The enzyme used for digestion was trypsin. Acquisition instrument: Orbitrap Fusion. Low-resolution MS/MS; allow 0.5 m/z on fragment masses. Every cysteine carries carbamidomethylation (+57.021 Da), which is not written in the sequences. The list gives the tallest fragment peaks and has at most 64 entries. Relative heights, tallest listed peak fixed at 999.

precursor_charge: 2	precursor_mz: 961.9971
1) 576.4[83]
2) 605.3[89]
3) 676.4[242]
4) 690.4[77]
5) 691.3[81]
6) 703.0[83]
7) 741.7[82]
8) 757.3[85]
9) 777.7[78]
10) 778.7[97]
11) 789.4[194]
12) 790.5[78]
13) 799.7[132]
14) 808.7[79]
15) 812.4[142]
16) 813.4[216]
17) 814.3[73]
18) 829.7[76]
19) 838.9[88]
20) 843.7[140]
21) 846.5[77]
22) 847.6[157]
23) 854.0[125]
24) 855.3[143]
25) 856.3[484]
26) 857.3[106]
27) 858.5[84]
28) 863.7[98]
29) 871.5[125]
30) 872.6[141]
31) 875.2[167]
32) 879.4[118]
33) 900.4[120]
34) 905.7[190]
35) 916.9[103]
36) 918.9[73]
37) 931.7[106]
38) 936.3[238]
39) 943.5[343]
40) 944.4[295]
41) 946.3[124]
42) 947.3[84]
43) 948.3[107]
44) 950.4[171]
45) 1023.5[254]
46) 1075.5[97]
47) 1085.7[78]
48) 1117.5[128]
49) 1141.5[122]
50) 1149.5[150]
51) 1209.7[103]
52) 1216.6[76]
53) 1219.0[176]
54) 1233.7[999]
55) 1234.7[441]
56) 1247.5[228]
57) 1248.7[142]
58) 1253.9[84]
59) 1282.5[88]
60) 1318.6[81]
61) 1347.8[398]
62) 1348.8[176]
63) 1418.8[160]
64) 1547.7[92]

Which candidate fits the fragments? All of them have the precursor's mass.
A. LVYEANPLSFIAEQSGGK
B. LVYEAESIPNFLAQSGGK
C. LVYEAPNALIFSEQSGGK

LVYEANPLSFIAEQSGGK (A).

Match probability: 99%
Peak labels: 605.3 -> y6 | 676.4 -> y7 | 789.4 -> y8 | 936.3 -> y9 | 1023.5 -> y10 | 1233.7 -> y12 | 1347.8 -> y13 | 1418.8 -> y14 | 1547.7 -> y15 | 856.3 -> y16++ | 905.7 -> y17++ | 576.4 -> b5 | 690.4 -> b6 | 900.4 -> b8 | 1318.6 -> b12 | 1216.6 -> y12-NH3 | 1117.5 -> b10-NH3 | 872.6 -> a8 | 790.5 -> y8 iso1 | 1234.7 -> y12 iso1 | 1348.8 -> y13 iso1